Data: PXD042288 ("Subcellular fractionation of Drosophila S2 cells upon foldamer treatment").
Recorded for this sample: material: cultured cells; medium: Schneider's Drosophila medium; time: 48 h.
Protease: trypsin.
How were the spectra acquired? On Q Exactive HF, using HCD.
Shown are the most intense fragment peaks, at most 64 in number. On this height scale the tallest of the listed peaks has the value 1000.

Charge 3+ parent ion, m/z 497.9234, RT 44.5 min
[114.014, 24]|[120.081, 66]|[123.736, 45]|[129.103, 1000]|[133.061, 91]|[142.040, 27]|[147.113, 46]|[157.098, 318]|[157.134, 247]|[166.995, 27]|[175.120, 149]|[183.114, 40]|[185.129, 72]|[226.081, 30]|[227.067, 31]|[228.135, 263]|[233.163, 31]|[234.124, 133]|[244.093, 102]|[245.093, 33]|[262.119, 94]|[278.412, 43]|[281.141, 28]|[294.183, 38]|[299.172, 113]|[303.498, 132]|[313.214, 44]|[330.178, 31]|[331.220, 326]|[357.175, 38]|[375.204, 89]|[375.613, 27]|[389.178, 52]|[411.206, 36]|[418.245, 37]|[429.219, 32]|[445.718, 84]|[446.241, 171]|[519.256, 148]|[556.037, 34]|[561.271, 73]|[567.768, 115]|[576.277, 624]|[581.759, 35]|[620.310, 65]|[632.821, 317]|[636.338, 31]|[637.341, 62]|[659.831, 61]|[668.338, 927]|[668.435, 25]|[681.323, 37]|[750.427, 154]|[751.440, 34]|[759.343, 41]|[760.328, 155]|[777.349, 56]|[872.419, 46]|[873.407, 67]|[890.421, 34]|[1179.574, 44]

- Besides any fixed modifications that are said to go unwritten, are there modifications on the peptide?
  Modifications to report: none.

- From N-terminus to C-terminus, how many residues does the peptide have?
  Residue count: 13.

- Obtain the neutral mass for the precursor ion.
  From (m/z − 1.00728) × 3 we get 1490.748 Da.

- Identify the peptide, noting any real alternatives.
  GVAINFITDDDRR (99%)

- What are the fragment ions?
  y1 +R 175.12 | y2 +R 331.22 | y3 +D 446.24 | y4 +D 561.27 | y4++ 281.14 | y6 +TD 777.35 | y6++ 389.18 | y7 +I 890.42 | y7++ 445.72 | y8++ +F 519.26 | y9++ +N 576.28 | y10++ +I 632.82 | y11++ +A 668.34 | b2 +GV 157.10 | b3 +A 228.14 | y3-NH3 429.22 | y6-H2O 759.34 | y6-NH3 760.33 | y7-H2O 872.42 | y7-NH3 873.41 | y9-NH3++ 567.77 | y11-NH3++ 659.83 | a2 129.10 | int. AI-CO 157.13 | int. AI 185.13 | int. NF-CO 234.12 | int. NF 262.12 | int. AIN 299.17 | int. INF 375.20 | F immonium 120.08

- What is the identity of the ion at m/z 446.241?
  m/z 446.241 is assigned as y3, that is, the last 3 residues (DRR), charge 1+.

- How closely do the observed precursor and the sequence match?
  The calculated m/z is 497.9232, so the error is +0.4 ppm.

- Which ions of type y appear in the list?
  y1, y2, y3, y4, y6, y7, y8, y9, y10 and y11.